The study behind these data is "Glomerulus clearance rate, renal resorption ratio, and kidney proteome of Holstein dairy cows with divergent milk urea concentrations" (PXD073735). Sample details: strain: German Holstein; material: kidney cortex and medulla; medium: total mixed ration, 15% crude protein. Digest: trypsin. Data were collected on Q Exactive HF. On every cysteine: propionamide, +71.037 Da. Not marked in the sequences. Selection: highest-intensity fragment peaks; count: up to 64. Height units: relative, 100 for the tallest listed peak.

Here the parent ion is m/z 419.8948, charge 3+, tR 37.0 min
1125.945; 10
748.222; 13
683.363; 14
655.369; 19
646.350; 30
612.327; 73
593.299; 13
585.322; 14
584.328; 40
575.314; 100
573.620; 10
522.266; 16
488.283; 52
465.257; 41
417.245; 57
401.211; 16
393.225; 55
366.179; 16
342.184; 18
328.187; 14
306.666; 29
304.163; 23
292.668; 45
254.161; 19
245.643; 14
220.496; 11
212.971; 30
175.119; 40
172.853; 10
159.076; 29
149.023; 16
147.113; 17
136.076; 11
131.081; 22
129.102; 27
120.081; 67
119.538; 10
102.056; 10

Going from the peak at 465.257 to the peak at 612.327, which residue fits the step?
For a gap of 147.070, the match is phenylalanine (F), with residue mass 147.068.

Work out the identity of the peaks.
175.119  y1
304.163  y2
417.245  y3
488.283  y4
575.314  y5
646.350  y6
254.161  b2
465.257  b5
612.327  b6
306.666  b6++
683.363  b7
342.184  b7++
584.328  a6
655.369  a7
131.081  internal AS-CO
159.076  internal AS
102.056  immonium E
120.081  immonium F

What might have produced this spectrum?
PRPGGFASALER, almost certain, 99%